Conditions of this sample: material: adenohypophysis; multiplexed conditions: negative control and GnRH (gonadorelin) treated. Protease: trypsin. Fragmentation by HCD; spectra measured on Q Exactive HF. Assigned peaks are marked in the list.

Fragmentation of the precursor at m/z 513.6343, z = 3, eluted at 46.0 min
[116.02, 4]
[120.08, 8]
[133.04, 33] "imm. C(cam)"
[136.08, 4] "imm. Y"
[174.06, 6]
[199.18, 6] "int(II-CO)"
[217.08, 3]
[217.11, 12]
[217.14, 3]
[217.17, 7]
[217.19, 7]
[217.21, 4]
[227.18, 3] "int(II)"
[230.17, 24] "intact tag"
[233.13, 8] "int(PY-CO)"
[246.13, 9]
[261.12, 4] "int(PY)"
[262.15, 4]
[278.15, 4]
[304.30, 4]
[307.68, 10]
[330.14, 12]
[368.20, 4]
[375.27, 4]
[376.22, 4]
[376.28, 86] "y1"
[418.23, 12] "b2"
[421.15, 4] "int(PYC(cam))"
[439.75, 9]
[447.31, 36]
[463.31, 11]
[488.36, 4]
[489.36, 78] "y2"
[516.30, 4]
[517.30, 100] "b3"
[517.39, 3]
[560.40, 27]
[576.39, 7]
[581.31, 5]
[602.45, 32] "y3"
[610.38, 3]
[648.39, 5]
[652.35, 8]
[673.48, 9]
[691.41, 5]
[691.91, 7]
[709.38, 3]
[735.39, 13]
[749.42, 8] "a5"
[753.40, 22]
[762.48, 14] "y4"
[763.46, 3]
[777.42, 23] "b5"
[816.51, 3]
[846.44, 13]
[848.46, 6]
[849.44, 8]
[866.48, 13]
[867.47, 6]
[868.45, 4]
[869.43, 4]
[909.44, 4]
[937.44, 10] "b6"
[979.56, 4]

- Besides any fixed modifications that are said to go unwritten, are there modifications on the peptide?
  Yes, namely a TMT 6/10/11-plex tag on the N-terminus, carbamidomethylation on C6 and a TMT 6/10/11-plex tag on K9.

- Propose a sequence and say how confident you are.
  (tmt)-MGVPYC(cam)IIK(tmt) (prob. 99%)